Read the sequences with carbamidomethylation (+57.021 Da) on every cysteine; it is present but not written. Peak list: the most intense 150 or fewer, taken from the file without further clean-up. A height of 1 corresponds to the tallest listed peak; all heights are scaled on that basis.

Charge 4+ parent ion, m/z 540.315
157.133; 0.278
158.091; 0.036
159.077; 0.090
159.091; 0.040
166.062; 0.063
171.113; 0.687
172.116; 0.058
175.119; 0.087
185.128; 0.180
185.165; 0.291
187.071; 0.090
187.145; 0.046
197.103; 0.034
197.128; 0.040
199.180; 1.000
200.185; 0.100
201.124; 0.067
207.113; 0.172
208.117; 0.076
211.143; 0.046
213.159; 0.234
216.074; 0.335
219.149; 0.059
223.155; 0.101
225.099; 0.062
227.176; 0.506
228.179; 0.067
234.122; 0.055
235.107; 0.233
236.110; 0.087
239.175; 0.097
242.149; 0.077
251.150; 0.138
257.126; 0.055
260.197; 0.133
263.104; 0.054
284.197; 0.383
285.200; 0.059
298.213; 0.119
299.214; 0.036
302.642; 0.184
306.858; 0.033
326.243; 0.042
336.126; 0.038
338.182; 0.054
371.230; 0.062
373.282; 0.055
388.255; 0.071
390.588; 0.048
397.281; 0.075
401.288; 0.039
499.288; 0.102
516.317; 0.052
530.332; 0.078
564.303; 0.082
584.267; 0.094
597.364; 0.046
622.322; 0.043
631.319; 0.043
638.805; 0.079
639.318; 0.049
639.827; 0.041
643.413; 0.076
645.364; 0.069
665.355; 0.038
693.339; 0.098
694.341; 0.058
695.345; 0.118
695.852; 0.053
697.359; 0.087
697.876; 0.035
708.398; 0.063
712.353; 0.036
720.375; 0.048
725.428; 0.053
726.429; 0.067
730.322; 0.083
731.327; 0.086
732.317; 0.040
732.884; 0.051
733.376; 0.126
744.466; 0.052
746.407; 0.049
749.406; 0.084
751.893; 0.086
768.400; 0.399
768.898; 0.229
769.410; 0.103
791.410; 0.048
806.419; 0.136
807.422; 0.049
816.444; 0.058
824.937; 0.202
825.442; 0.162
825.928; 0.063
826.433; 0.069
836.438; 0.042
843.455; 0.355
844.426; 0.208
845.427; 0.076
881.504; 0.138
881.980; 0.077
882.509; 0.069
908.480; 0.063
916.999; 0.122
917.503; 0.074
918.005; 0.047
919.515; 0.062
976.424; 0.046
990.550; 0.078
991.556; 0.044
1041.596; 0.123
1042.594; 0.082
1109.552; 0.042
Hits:
1. ILVALLAAQRHEPTEQQLK, probability 99%
Modifications: none; Taxon: Echinococcus multilocularis; Residues the ladder does not order: Q9-R10, H11-E12, L18-K19
What each peak is:
mz,ion
199.180,a2
200.185,a2 M+1
227.176,b2
228.179,b2 M+1
260.197,y2
284.197,LVA internal
285.200,LVA internal M+1
298.213,ALL internal
299.214,ALL internal M+1
326.243,b3
371.230,y3-NH3
388.255,y3
397.281,b4
499.288,y4-NH3
516.317,y4
584.267,PTEQQ internal
645.364,y5
697.359,y11 2+
732.884,y12 2+
746.407,y6
768.400,y13 2+
768.898,y13 2+ M+1
816.444,y14-NH3 2+
824.937,y14 2+
825.442,y14 2+ M+1
843.455,y7
908.480,y16-NH3 2+
916.999,y16 2+
917.503,y16 2+ M+1
918.005,y16 2+ M+2
1109.552,y9

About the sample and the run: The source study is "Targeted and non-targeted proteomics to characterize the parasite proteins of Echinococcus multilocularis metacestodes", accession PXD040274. The material is from Echinococcus multilocularis. Digestion protease: trypsin. Fragmentation type: HCD.